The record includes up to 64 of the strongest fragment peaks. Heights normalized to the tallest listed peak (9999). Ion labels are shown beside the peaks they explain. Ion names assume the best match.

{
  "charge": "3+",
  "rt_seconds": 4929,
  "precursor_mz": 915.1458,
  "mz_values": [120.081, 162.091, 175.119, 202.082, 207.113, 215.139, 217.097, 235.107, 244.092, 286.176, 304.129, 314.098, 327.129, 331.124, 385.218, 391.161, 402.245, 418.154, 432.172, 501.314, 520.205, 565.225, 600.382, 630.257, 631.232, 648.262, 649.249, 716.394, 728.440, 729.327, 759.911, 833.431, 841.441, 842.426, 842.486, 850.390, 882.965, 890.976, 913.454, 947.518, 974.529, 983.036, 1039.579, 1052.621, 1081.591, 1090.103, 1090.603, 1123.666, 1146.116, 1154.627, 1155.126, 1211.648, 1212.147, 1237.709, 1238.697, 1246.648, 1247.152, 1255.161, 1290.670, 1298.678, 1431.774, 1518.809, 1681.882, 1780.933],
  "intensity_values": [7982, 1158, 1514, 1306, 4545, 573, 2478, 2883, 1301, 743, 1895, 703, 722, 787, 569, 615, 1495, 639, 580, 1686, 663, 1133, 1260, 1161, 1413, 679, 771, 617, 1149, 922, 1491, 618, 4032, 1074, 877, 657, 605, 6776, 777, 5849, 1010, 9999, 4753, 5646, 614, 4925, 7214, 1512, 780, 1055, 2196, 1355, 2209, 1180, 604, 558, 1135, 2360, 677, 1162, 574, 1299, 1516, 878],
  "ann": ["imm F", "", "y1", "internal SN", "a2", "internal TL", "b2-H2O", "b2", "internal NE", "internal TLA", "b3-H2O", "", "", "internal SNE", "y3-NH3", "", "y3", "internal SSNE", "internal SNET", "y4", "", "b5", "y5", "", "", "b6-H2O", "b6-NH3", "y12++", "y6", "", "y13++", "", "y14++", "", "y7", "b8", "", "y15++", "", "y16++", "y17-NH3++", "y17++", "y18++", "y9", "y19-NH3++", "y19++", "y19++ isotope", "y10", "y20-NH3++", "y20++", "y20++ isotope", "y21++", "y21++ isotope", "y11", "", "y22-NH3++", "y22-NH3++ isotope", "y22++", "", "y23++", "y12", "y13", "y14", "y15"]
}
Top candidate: FSSNETLAIVYSH(cam)NAPLNQVVNLR
Estimated confidence: 90%
Molecular formula: C121H191N35O38; Calculated mass: 2742.4089 Da; Mass error: +2.4 ppm; Cleavages seen: 21 of 23; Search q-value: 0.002; Source protein: Dolichyl-diphosphooligosaccharide--protein glycosyltransferase subunit 1 (OST1, P41543); Position in protein: 214-237; Neutral mass: 2742.416 Da; Order not shown by the fragments: P16-L17, N22-L23

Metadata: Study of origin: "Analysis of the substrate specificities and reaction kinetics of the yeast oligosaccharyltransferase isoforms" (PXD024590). Sample: Saccharomyces cerevisiae. The sample: strain: BY4742 derivative; material: purified oligosaccharyltransferase complex; genotype: OST3 complex only (ost6 deletion, OST3 overexpression, OST4-1D4 tag); extract: tryptic peptides, EndoH deglycosylated. The protease here was trypsin. The peptide ions were fragmented by HCD; the mass spectrometer was Q Exactive.